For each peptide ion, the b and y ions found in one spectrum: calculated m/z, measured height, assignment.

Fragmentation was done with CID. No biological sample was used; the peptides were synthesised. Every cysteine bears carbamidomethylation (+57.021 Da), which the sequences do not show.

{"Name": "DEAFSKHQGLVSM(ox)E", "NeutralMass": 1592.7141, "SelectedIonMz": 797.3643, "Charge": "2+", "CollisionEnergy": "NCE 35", "mz": [245.077, 295.096, 316.114, 382.128, 408.188, 463.182, 472.217, 481.196, 550.214, 557.270, 566.277, 594.280, 606.804, 639.811, 650.320, 651.302, 675.330, 678.309, 723.838, 739.851, 779.360, 815.368, 916.419, 943.427, 1000.448, 1044.514, 1113.532, 1131.546, 1212.601, 1278.615, 1299.633, 1349.652, 1446.668], "rel_int": [16, 13, 22, 40, 1, 12, 1, 17, 8, 8, 12, 5, 25, 29, 23, 22, 48, 8, 25, 45, 51, 3, 28, 40, 9, 13, 54, 36, 100, 6, 11, 3, 1], "annotation": ["b2", "y2", "b3", "y3", "b7^2", "b4", "b8^2", "y4", "b5", "b10^2", "y10^2", "y5", "b11^2", "y11^2", "b12^2", "y6", "y12^2", "b6", "b13^2", "y13^2", "y7", "b7", "y8", "b8", "b9", "y9", "b10", "y10", "b11", "y11", "b12", "y12", "b13"]}

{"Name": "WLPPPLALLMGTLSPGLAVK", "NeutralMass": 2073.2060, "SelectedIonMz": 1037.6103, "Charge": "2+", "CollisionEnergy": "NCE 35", "mz": [300.171, 317.218, 397.223, 430.302, 487.324, 494.276, 537.305, 584.377, 591.329, 650.389, 671.409, 704.413, 742.449, 775.450, 784.493, 790.976, 839.502, 885.540, 888.029, 888.534, 942.562, 944.571, 1001.618, 1073.602, 1132.659, 1186.686, 1189.680, 1290.728, 1299.771, 1370.808, 1403.812, 1483.892, 1490.844, 1580.944, 1587.897, 1644.918, 1677.997, 1758.002, 1775.050, 1928.108], "rel_int": [1, 1, 1, 1, 1, 1, 1, 3, 1, 1, 2, 1, 1, 1, 1, 1, 1, 1, 100, 100, 2, 1, 1, 1, 1, 1, 1, 1, 1, 1, 1, 1, 1, 1, 1, 1, 1, 1, 1, 1], "annotation": ["b2", "y3", "b3", "y4", "y5", "b4", "y11^2", "y6", "b5", "y13^2", "y7", "b6", "y15^2", "b7", "y8", "y16^2", "y17^2", "y9", "y18^2", "b8", "y10", "y19^2", "b9", "y11", "b10", "y12", "b11", "b12", "y13", "y14", "b13", "y15", "b14", "y16", "b15", "b16", "y17", "b17", "y18", "b19"]}

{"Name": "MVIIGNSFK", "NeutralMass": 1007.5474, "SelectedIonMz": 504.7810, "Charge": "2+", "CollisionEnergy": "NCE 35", "mz": [147.113, 231.116, 248.132, 276.642, 294.181, 344.200, 381.213, 389.727, 439.261, 457.284, 495.256, 514.306, 552.278, 628.349, 665.362, 715.381, 778.446, 862.449, 877.514], "rel_int": [1, 46, 1, 1, 1, 31, 2, 15, 1, 19, 4, 1, 58, 1, 55, 1, 100, 1, 7], "annotation": ["y1", "b2", "y4^2", "y5^2", "y2", "b3", "y3", "y7^2", "y8^2", "b4", "y4", "b5", "y5", "b6", "y6", "b7", "y7", "b8", "y8"]}

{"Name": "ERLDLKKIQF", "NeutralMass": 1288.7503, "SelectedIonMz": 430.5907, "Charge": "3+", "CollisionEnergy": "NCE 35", "mz": [143.579, 166.086, 200.121, 257.635, 268.166, 286.151, 294.145, 332.213, 378.224, 388.755, 399.235, 407.229, 442.272, 446.269, 498.814, 502.811, 514.262, 535.324, 562.843, 627.346, 663.419, 755.441, 776.503, 883.536, 891.530, 996.620, 1004.614], "rel_int": [1, 5, 1, 1, 1, 1, 1, 2, 1, 50, 1, 1, 3, 1, 4, 1, 100, 12, 10, 3, 4, 1, 1, 1, 1, 1, 1], "annotation": ["b2^2", "y1", "b3^2", "b4^2", "y4^2", "b2", "y2", "y5^2", "b6^2", "y6^2", "b3", "y3", "b7^2", "y7^2", "b8^2", "y8^2", "b4", "y4", "b9^2", "b5", "y5", "b6", "y6", "b7", "y7", "b8", "y8"]}

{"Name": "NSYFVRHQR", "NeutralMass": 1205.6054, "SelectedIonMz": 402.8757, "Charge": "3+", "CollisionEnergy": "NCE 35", "mz": [152.092, 175.119, 202.082, 220.622, 298.672, 303.178, 348.207, 365.146, 421.741, 440.236, 452.725, 503.272, 512.214, 516.754, 546.789, 596.338, 611.282, 695.406, 767.383, 904.442], "rel_int": [1, 1, 8, 1, 3, 1, 13, 9, 49, 2, 1, 100, 1, 1, 22, 1, 1, 1, 1, 1], "annotation": ["y2^2", "y1", "b2", "y3^2", "y4^2", "y2", "y5^2", "b3", "y6^2", "y3", "b7^2", "y7^2", "b4", "b8^2", "y8^2", "y4", "b5", "y5", "b6", "b7"]}

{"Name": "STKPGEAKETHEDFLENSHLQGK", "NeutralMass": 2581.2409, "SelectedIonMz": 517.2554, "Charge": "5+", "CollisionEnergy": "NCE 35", "mz": [147.113, 159.095, 189.087, 194.783, 204.134, 223.142, 236.132, 261.808, 267.148, 291.672, 310.163, 317.182, 332.193, 335.188, 336.172, 342.517, 389.532, 391.540, 392.209, 400.219, 414.235, 432.546, 445.277, 456.730, 464.740, 470.888, 471.256, 472.897, 513.272, 518.583, 519.911, 552.266, 557.606, 582.336, 583.794, 586.807, 595.280, 600.299, 600.620, 638.634, 644.320, 648.315, 661.657, 667.645, 669.368, 671.336, 704.671, 705.828, 708.841, 723.678, 751.026, 756.029, 779.363, 783.411, 793.712, 798.728, 799.431, 812.719, 827.895, 832.410, 835.905, 892.416, 900.426, 912.453, 928.473, 956.463, 991.982, 1025.537, 1029.521, 1056.503, 1287.633], "rel_int": [1, 1, 8, 4, 8, 4, 3, 3, 3, 18, 2, 4, 10, 13, 4, 7, 21, 15, 35, 6, 10, 28, 50, 54, 26, 69, 69, 31, 1, 2, 1, 82, 19, 36, 59, 58, 100, 97, 97, 38, 70, 7, 32, 14, 23, 16, 11, 14, 47, 12, 10, 45, 10, 13, 5, 5, 9, 2, 6, 3, 6, 2, 8, 11, 1, 1, 3, 2, 2, 1, 1], "annotation": ["y1", "b3^2", "b2", "y5^3", "y2", "y4^2", "b5^2", "y7^3", "b8^3", "y5^2", "b9^3", "b3", "y3", "y6^2", "b7^2", "y9^3", "b11^3", "y10^3", "y7^2", "b8^2", "b4", "b12^3", "y4", "y8^2", "b9^2", "b13^3", "b5", "y12^3", "y9^2", "y13^3", "b14^3", "y14^3", "b15^3", "y5", "b11^2", "y10^2", "y15^3", "b6", "b16^3", "b17^3", "y11^2", "b12^2", "y17^3", "b18^3", "y6", "b7", "y18^3", "b13^2", "y12^2", "y19^3", "b20^3", "y20^3", "b14^2", "y7", "b21^3", "y21^3", "b8", "b22^3", "y14^2", "y22^3", "b15^2", "y15^2", "b16^2", "y8", "b9", "y16^2", "y17^2", "y9", "b10", "y18^2", "y11"]}

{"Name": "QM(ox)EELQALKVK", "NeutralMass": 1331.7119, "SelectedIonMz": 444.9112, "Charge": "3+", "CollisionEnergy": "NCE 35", "mz": [147.113, 244.184, 246.181, 276.101, 279.702, 343.732, 374.276, 400.274, 405.144, 464.795, 487.360, 529.316, 534.186, 558.397, 593.810, 602.834, 647.271, 686.456, 775.329, 799.540, 846.366, 959.450, 1186.614], "rel_int": [5, 5, 6, 1, 22, 27, 14, 34, 2, 22, 17, 100, 10, 39, 8, 7, 12, 6, 2, 1, 1, 1, 1], "annotation": ["y1", "y4^2", "y2", "b2", "y5^2", "y6^2", "y3", "y7^2", "b3", "y8^2", "y4", "y9^2", "b4", "y5", "b10^2", "y10^2", "b5", "y6", "b6", "y7", "b7", "b8", "b10"]}

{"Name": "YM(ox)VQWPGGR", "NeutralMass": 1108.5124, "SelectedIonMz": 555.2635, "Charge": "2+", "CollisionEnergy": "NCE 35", "mz": [175.119, 193.611, 232.140, 289.162, 311.106, 350.680, 386.215, 400.214, 410.174, 473.732, 538.233, 572.294, 700.353, 724.312, 799.421, 821.365, 878.387, 935.408, 946.456], "rel_int": [2, 1, 1, 4, 42, 1, 99, 17, 41, 8, 26, 63, 49, 48, 100, 3, 1, 1, 2], "annotation": ["y1", "y4^2", "y2", "y3", "b2", "y6^2", "y4", "y7^2", "b3", "y8^2", "b4", "y5", "y6", "b5", "y7", "b6", "b7", "b8", "y8"]}

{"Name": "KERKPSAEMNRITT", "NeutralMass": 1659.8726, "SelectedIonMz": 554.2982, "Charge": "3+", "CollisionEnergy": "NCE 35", "mz": [221.113, 245.653, 258.145, 302.674, 320.200, 334.197, 363.716, 368.195, 399.235, 414.246, 432.716, 463.756, 468.234, 490.298, 511.750, 529.277, 542.341, 560.277, 586.298, 604.341, 624.324, 639.394, 664.349, 702.375, 720.891, 726.426, 735.382, 766.896, 771.414, 797.463, 864.424, 926.505, 935.461, 1022.494, 1057.546, 1119.546, 1171.589, 1247.641], "rel_int": [5, 1, 2, 1, 2, 1, 11, 6, 25, 7, 5, 49, 5, 9, 11, 34, 100, 2, 5, 35, 7, 2, 28, 45, 30, 2, 65, 45, 76, 3, 32, 3, 13, 5, 1, 2, 1, 1], "annotation": ["y2", "y4^2", "b2", "y5^2", "b5^2", "y3", "b6^2", "y6^2", "b7^2", "b3", "y7^2", "b8^2", "y8^2", "y4", "y9^2", "b9^2", "b4", "y10^2", "b10^2", "y5", "y11^2", "b5", "b11^2", "y12^2", "b12^2", "b6", "y6", "y13^2", "b13^2", "b7", "y7", "b8", "y8", "y9", "b9", "y10", "b10", "y11"]}

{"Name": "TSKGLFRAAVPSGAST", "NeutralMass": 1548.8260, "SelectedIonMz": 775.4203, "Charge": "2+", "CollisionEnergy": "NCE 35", "mz": [278.135, 317.182, 335.156, 374.203, 422.188, 431.251, 487.287, 516.303, 519.241, 532.280, 564.830, 608.346, 618.309, 634.356, 636.857, 672.375, 681.380, 689.346, 715.891, 724.896, 760.384, 790.457, 861.494, 916.485, 932.531, 1031.600, 1063.553, 1128.652, 1176.637, 1215.684, 1233.659, 1272.706, 1343.743, 1361.754, 1430.775], "rel_int": [1, 1, 1, 1, 1, 1, 1, 1, 53, 1, 1, 3, 9, 1, 2, 21, 6, 1, 20, 2, 1, 2, 2, 2, 12, 100, 4, 1, 1, 1, 5, 1, 1, 1, 1], "annotation": ["y3", "b3", "y4", "b4", "y5", "b8^2", "b5", "b10^2", "y6", "y11^2", "b11^2", "b12^2", "y7", "b6", "b13^2", "b14^2", "y14^2", "y8", "b15^2", "y15^2", "y9", "b7", "b8", "y10", "b9", "b10", "y11", "b11", "y12", "b12", "y13", "b13", "b14", "y14", "b15"]}

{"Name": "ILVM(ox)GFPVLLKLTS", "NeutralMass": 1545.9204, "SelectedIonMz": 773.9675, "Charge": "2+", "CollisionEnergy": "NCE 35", "mz": [227.175, 320.182, 326.244, 387.260, 448.277, 473.279, 509.321, 530.301, 561.361, 611.349, 614.380, 660.883, 670.922, 674.445, 677.369, 717.425, 721.446, 774.422, 870.566, 873.490, 986.574, 1017.634, 1074.656, 1099.658, 1221.691, 1227.753, 1320.760, 1340.837, 1433.844, 1441.885], "rel_int": [1, 1, 2, 1, 11, 6, 2, 2, 6, 4, 5, 100, 10, 11, 19, 48, 43, 1, 25, 9, 8, 3, 13, 15, 7, 4, 5, 3, 1, 1], "annotation": ["b2", "y3", "b3", "y7^2", "y4", "b4", "y9^2", "b5", "y5", "y11^2", "b11^2", "y12^2", "b12^2", "y6", "b6", "y13^2", "b13^2", "b7", "y8", "b8", "b9", "y9", "y10", "b10", "y11", "b11", "y12", "b12", "y13", "b13"]}

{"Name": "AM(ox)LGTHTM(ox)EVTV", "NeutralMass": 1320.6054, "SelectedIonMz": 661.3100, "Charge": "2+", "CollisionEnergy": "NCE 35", "mz": [219.080, 219.134, 314.150, 318.202, 332.164, 389.185, 438.191, 447.245, 467.221, 490.233, 495.732, 502.712, 552.247, 552.274, 602.770, 625.791, 627.292, 695.328, 728.340, 832.387, 875.375, 933.435, 990.456, 1004.418, 1103.486, 1103.540, 1204.534], "rel_int": [21, 21, 1, 2, 2, 1, 1, 1, 1, 1, 3, 11, 46, 46, 100, 1, 2, 1, 1, 2, 4, 2, 5, 8, 60, 60, 1], "annotation": ["b2", "y2", "b6^2", "y3", "b3", "b4", "b8^2", "y4", "y8^2", "b5", "y9^2", "b9^2", "b10^2", "y10^2", "b11^2", "y11^2", "b6", "y6", "b7", "y7", "b8", "y8", "y9", "b9", "b10", "y10", "b11"]}

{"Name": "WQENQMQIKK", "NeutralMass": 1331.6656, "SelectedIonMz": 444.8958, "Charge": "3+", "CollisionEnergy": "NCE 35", "mz": [147.113, 275.208, 315.145, 324.199, 388.228, 388.292, 445.250, 509.771, 516.350, 558.231, 573.800, 647.391, 686.289, 775.449, 817.330, 889.492, 945.388, 1018.535, 1058.472], "rel_int": [4, 2, 13, 3, 8, 8, 1, 100, 11, 3, 41, 6, 8, 1, 1, 1, 1, 1, 2], "annotation": ["y1", "y2", "b2", "y5^2", "y6^2", "y3", "y7^2", "y8^2", "y4", "b4", "y9^2", "y5", "b5", "y6", "b6", "y7", "b7", "y8", "b8"]}

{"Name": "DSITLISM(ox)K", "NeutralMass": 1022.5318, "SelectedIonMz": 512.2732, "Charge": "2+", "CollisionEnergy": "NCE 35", "mz": [147.113, 203.066, 294.148, 304.178, 316.150, 354.702, 381.180, 411.244, 417.198, 454.760, 494.264, 530.282, 607.348, 643.366, 708.396, 730.398, 821.480, 877.434, 908.512], "rel_int": [1, 4, 7, 1, 11, 1, 69, 25, 18, 2, 83, 15, 37, 42, 100, 5, 17, 4, 1], "annotation": ["y1", "b2", "y2", "y5^2", "b3", "y6^2", "y3", "y7^2", "b4", "y8^2", "y4", "b5", "y5", "b6", "y6", "b7", "y7", "b8", "y8"]}